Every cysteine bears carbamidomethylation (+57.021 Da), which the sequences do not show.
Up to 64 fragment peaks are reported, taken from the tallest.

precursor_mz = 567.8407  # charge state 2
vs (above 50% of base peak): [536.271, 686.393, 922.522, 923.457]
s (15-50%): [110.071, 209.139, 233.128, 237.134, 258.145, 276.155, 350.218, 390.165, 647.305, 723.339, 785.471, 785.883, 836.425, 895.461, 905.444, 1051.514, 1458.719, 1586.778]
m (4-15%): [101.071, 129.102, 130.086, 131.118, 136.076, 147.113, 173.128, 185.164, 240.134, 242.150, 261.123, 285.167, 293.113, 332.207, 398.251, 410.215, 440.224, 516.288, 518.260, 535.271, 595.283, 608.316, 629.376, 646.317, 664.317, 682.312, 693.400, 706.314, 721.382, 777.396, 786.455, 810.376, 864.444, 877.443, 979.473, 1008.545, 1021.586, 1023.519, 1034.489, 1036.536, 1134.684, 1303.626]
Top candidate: IVHVGLVQNR
Confidence: 99%
Other candidates: n/a
PTMs: none
Calculated monoisotopic mass: 1133.6669 Da
Share of listed intensity explained: 28%
Backbone bonds with an ion: 6 of 9
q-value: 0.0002
Neutral mass: 1133.667 Da
Peak identities: 516.288: y4, 629.376: y5, 686.393: y6, 785.471: y7, 922.522: y8, 1021.586: y9, 350.218: b3, 332.207: b3-18, 185.164: a2, 101.071: imm(Q), 110.071: imm(H)

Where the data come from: Digest: trypsin. Acquired on Orbitrap Fusion Lumos.